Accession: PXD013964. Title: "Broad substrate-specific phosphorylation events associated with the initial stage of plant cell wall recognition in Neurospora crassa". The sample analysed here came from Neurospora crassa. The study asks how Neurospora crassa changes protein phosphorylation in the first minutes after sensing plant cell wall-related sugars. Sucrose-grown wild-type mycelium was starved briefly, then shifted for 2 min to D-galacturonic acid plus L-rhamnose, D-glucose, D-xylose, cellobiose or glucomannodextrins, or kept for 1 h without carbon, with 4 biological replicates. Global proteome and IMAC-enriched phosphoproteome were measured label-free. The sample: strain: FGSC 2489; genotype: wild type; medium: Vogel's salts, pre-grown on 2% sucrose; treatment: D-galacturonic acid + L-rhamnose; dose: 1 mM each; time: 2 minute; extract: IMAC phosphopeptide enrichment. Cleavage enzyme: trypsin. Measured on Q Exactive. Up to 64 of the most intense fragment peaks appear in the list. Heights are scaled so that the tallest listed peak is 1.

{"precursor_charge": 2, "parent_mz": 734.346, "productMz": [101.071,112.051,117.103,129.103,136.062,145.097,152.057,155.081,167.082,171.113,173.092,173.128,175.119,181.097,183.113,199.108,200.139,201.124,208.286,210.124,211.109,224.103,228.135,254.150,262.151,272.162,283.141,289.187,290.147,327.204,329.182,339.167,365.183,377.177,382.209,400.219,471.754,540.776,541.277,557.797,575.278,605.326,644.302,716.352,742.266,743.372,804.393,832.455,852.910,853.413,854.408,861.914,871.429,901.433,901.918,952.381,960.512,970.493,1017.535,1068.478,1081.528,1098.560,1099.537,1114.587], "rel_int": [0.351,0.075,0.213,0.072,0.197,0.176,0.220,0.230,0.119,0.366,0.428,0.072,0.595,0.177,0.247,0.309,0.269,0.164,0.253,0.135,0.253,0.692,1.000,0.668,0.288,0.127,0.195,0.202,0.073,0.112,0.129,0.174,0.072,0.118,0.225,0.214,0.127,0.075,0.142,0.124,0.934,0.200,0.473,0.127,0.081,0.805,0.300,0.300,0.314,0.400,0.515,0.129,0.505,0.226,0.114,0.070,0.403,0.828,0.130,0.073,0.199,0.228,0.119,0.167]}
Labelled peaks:
* 175.12 = y1 +R
* 290.15 = y2 +D
* 377.18 = y3 +S
* 575.28 = y5 +PT
* 742.27 = y6 +S[Phospho]
* 1068.48 = y9 +VQV
* 173.09 = b2 +AT
* 272.16 = b3 +V
* 400.22 = b4 +Q
* 644.30 = y6-H3PO4
* 743.37 = y7-H3PO4
* 871.43 = y8-H3PO4
* 952.38 = y8-NH3
* 970.49 = y9-H3PO4
* 1098.56 = y10-H3PO4
* 155.08 = b2-H2O
* 254.15 = b3-H2O
* 382.21 = b4-H2O
* 145.10 = a2
* 327.20 = internal VQV
* 329.18 = internal TVQ
* 101.07 = Q immonium
Assignment: ATVQVQVS[Phospho]PTSDR
Match confidence: high, 99%
Modifications: phosphorylation on S8; Formula: C57H99N18O25P; Monoisotopic mass: 1466.6766 Da; Intensity explained: 43%; Backbone bonds with an ion: 8 of 12; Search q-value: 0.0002; Order not shown by the fragments: A1-T2, V5-V7, P9-T10